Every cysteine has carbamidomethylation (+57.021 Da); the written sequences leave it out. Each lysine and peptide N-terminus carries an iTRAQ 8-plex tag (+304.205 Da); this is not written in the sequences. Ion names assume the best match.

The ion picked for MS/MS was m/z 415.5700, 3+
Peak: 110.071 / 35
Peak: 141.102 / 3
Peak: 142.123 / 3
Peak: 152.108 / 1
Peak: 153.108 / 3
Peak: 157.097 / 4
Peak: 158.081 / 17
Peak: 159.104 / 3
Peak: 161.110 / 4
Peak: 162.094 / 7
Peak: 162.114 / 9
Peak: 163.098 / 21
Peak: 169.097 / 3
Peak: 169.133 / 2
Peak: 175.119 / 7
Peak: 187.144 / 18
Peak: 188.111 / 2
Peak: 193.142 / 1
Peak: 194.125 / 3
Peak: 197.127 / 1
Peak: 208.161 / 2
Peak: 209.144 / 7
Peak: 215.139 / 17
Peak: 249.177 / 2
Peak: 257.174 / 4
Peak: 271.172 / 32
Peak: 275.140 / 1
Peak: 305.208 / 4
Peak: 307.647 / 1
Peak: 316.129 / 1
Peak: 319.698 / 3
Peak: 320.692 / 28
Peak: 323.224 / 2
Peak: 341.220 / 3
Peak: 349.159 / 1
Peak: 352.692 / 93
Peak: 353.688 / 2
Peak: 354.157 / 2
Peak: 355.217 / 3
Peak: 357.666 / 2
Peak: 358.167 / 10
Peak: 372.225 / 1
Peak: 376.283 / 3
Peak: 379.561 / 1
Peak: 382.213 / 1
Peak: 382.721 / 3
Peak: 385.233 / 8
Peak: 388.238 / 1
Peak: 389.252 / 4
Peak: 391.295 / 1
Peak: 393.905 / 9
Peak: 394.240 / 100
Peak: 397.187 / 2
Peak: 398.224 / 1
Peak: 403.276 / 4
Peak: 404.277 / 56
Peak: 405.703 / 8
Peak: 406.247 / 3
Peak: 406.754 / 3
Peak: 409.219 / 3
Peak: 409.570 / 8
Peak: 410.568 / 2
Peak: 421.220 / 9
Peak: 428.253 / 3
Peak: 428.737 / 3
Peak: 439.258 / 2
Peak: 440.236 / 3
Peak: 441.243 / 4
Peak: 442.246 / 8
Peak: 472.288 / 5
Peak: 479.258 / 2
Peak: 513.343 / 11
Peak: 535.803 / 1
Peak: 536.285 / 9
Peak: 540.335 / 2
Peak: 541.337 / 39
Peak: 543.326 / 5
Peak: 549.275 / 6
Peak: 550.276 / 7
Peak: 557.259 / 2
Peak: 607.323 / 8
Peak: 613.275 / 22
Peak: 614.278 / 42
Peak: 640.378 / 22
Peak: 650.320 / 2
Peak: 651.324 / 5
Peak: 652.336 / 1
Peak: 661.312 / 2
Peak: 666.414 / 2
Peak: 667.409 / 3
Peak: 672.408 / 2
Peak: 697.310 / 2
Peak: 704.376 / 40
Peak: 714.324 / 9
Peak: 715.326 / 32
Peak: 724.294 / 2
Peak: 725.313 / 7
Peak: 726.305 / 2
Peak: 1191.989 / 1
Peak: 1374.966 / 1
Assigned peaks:
110.071 Imm-H
141.102 internal PA-28
169.097 internal PA
175.119 y1
187.144 internal TL-28
197.127 internal TL-18
215.139 internal TL
271.172 b2^2
316.129 internal PAM(ox)
319.698 b3^2
320.692 y6-64^2
352.692 y6^2
355.217 b4^2
372.225 y3-17
376.283 a1
389.252 y3
394.240 parent-64^3
404.277 b1
409.570 parent-18^3
421.220 y7^2
428.737 b5^2
472.288 y4-64
479.258 b6^2
513.343 a2
535.803 b7^2
536.285 y4
541.337 b2
543.326 y5-64
607.323 y5
640.378 y6-64
704.376 y6
Call: VHPAM(ox)TLR
Reliability: probable
Mods: oxidation on M5
Elemental formula: C47[13C]7H93N16[15N]O14S
Calculated monoisotopic mass: 1243.7014 Da
Error: -10.6 ppm
Share of listed intensity explained: 62%
Bond coverage: 7 of 7
Protein match: Cns1/TTC4 wheel domain-containing protein (PTTT1_LOCUS11467, A0A8J9T1D6)
Protein positions: 382-389

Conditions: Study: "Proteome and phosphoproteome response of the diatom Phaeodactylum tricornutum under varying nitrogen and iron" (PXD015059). The specimen is from Phaeodactylum tricornutum. Sample details: material: cells. Proteins were proteolysed with trypsin. Recorded on LTQ Orbitrap Velos.